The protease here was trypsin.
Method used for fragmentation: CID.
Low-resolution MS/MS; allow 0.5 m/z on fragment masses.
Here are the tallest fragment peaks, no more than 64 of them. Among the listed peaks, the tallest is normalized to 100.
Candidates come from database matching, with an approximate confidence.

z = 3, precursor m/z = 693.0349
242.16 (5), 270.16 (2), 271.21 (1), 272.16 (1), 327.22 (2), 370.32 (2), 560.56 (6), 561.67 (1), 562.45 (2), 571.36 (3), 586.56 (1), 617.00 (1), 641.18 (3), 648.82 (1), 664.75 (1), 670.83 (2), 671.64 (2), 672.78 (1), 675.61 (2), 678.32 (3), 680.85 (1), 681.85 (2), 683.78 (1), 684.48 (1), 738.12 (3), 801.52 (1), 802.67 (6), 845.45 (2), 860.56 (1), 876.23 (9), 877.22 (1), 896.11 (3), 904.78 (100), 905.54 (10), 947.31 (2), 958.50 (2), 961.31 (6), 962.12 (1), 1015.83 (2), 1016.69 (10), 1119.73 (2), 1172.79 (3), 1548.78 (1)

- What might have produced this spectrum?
  (+57.02)-VIGFENQLPWHLPNDLK (85%)

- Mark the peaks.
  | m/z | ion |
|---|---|
| 1119.73 | y9 |
| 560.56 | y9 2+ |
| 802.67 | y13 2+ |
| 876.23 | y14 2+ |
| 904.78 | y15 2+ |
| 961.31 | y16 2+ |
| 641.18 | y16 3+ |
| 958.50 | b8 |

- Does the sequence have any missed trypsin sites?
  No missed sites.